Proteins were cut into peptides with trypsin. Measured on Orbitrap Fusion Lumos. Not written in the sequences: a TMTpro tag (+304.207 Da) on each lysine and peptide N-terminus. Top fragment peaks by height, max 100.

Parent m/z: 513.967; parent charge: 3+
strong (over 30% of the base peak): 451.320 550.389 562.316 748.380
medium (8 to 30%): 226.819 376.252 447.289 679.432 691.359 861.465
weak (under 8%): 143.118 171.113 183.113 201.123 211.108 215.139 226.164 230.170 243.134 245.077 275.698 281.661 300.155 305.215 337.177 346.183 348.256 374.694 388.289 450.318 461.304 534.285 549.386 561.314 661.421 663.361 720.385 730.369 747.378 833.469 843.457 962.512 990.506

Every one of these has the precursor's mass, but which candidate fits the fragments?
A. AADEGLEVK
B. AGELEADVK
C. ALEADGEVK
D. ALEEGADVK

Choose A, AADEGLEVK. A count of matched b and y ions gives 12 for A, 7 for B, 8 for C and 6 for D.

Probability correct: 99%
Labelled peaks:
  451.320 y1
  226.164 y1^2
  550.389 y2
  275.698 y2^2
  679.432 y3
  376.252 b1
  447.289 b2
  562.316 b3
  691.359 b4
  748.380 b5
  861.465 b6
  990.506 b7
  661.421 y3-H2O
  730.369 b5-H2O
  843.457 b6-H2O
  348.256 a1
  663.361 a4
  720.385 a5
  833.469 a6
  962.512 a7
  143.118 internal GL-CO
  171.113 internal GL
  215.139 internal LE-CO
  243.134 internal LE
  245.077 internal DE
  300.155 internal EGL
  305.215 whole tag